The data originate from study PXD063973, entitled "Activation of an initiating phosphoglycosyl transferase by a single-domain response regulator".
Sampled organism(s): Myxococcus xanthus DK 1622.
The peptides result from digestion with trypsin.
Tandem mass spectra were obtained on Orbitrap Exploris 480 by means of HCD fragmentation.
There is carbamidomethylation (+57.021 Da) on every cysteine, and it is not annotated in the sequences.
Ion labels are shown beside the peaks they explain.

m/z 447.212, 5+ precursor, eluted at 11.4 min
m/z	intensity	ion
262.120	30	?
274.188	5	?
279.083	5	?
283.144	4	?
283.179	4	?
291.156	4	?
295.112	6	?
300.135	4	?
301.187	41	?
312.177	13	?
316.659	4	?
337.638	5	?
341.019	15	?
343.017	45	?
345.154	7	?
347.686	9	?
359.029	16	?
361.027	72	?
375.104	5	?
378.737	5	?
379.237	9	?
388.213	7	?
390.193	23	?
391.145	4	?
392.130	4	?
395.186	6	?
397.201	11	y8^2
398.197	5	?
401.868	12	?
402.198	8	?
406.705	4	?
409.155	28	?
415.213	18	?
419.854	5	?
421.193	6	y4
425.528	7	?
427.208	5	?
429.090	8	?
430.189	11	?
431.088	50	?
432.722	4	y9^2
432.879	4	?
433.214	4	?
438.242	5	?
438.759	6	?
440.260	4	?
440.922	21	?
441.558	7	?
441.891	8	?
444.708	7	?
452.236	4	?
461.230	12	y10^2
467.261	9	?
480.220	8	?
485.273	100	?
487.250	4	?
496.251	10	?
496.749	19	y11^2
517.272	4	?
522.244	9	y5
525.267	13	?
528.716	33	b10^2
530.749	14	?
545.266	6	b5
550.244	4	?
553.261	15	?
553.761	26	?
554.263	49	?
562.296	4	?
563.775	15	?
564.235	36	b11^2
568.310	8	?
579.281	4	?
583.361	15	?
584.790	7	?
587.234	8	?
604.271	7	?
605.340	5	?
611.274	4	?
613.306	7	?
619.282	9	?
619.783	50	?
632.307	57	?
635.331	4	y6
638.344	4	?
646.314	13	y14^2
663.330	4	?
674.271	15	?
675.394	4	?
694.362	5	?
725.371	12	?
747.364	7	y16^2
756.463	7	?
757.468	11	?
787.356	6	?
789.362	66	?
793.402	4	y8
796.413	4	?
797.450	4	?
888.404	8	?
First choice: HAAHQHGSDDALAGAGTLTHGAH
Chance of being right: 0.90
Molecular formula: C92H138N34O32 | Monoisotopic mass: 2231.0216 Da | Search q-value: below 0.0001 | Source protein: Oxidoredutase membrane subunit, NrfD family (MXAN_6080, Q1CZF8) | Location: 457-479 | Species: Myxococcus xanthus | Observed mass: 2231.024 Da
Probable co-eluting peptide: M[Oxidation]MTATLSCDHR [z=3] - 279.083 is b2; 312.177 is y2; 427.208 is y3; 587.234 is y4; 674.271 is y5; 787.356 is y6; 888.404 is y7